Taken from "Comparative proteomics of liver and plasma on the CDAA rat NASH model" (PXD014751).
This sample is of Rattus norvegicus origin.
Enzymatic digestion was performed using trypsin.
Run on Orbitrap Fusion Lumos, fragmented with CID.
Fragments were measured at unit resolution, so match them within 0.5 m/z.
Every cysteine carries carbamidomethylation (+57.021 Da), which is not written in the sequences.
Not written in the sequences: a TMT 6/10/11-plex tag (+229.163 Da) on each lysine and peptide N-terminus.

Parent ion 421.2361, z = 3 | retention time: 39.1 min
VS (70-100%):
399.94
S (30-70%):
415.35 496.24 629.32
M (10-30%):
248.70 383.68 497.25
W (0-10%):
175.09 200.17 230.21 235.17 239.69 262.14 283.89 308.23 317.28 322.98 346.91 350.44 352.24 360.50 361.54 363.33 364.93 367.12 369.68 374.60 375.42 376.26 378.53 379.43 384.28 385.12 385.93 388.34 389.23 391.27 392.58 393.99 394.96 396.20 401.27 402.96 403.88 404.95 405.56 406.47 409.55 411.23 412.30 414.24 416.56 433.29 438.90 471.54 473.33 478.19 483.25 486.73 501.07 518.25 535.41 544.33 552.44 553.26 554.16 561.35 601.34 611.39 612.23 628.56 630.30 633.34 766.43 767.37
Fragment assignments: 262.14 [y2 +SR], 496.24 [y4 +PH], 248.70 [y4^2+], 633.34 [y5 +H], 317.28 [y5^2+], 629.32 [b4], 766.43 [b5 +H], 383.68 [b5^2+], 611.39 [b4-18], 473.33 [a3], 415.35 [prec-18^3+], 497.25 [y4 13C], 612.23 [b4-18 13C], 630.30 [b4 13C], 767.37 [b5 13C]
Match: ALSQHPHSR
Confidence: very high
Precursor mass error: -2.0 ppm; Matched intensity: 48%; Bonds covered: 3 of 8; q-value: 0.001; Protein: Protein VAC14 homolog (Vac14, Q80W92); Protein's organism: Rattus norvegicus; Precursor neutral mass: 1260.686 Da; Termini: one end was not made by the enzyme; Residues whose order the peaks leave open: A1-Q4, P6-H7, S8-R9